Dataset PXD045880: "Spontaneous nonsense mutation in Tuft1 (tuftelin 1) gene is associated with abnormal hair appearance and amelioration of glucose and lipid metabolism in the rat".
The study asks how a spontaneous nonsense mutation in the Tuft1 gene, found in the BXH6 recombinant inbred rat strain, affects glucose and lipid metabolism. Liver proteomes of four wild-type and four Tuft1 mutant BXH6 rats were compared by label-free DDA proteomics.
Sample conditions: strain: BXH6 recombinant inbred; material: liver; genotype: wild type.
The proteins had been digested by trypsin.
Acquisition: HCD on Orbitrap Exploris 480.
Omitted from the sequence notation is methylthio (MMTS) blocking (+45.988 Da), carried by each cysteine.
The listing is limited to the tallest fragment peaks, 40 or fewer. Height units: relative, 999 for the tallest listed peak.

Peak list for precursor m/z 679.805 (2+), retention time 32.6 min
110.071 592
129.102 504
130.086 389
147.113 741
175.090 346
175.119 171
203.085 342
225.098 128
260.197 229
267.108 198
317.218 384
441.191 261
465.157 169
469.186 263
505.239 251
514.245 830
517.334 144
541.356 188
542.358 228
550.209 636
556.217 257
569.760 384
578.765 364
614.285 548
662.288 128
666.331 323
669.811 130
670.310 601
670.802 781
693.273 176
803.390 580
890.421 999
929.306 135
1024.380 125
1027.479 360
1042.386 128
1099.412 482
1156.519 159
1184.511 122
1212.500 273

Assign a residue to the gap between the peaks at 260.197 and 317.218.
The separation is 57.021, consistent with glycine (G) at residue mass 57.021.

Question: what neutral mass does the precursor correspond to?
Computed: 1357.595 Da. Method: (m/z − 1.00728) × 2.

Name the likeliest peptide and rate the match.
MAEHSHCSLGLK
Posterior probability: 0.99

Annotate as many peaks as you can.
y1	147.11
y2	260.20
y3	317.22
y5	517.33
y6	666.33
y7	803.39
y8	890.42
y9	1027.48
y9++	514.25
y10	1156.52
y10++	578.77
y11++	614.29
b2	203.09
b4	469.19
b5	556.22
b6	693.27
b8	929.31
b8++	465.16
b9	1042.39
b10	1099.41
b10++	550.21
b11	1212.50
y1-H2O	129.10
y1-NH3	130.09
y9-H2O++	505.24
y10-H2O++	569.76
b9-H2O	1024.38
a2	175.09
a4	441.19
parent-H2O++	670.80
int HS	225.10
int EH	267.11
imm H	110.07

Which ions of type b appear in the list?
b2, b4, b5, b6, b8, b9, b10 and b11.

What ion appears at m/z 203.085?
That's b2 at m/z 203.085, in other words the first 2 residues (MA), charge 1+.